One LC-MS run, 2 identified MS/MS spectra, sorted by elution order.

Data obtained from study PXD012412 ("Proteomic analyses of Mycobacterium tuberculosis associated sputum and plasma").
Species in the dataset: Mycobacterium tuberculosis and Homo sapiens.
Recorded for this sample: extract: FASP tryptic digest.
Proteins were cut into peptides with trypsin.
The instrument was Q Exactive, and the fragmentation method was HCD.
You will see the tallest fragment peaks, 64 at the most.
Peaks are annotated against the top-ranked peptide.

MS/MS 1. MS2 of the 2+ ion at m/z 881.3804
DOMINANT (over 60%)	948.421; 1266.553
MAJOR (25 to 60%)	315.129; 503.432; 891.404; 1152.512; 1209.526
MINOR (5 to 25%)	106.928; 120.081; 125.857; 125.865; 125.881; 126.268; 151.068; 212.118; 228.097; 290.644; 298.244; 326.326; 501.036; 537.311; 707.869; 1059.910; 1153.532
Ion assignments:
120.081 Imm-F
228.097 b3-H2O
315.129 b4-H2O
891.404 y10
948.421 y11
1152.512 y13
1209.526 y14
1266.553 y15
ID: SSASYGGGFGGGSCQLGGGR [probable, 90%]

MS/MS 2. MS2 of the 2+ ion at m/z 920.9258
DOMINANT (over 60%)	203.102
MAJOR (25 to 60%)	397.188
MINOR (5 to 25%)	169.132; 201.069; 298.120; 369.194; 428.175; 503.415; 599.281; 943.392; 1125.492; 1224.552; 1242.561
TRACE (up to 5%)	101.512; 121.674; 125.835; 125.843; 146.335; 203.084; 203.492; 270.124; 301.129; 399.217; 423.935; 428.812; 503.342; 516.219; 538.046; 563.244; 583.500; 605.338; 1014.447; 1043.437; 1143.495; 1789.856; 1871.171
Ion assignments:
201.069 int. PC
203.102 y2
298.120 int. PCP
301.129 b2
397.188 int. VPCP
399.217 y4
428.175 int. PSQD
516.219 b4
563.244 b10-H2O^2
599.281 y6
943.392 b8
1125.492 b10-H2O
1143.495 b10
1224.552 b11-H2O
1242.561 b11
ID: HYTNPSQDVTVPCPVPS [probable, 90%]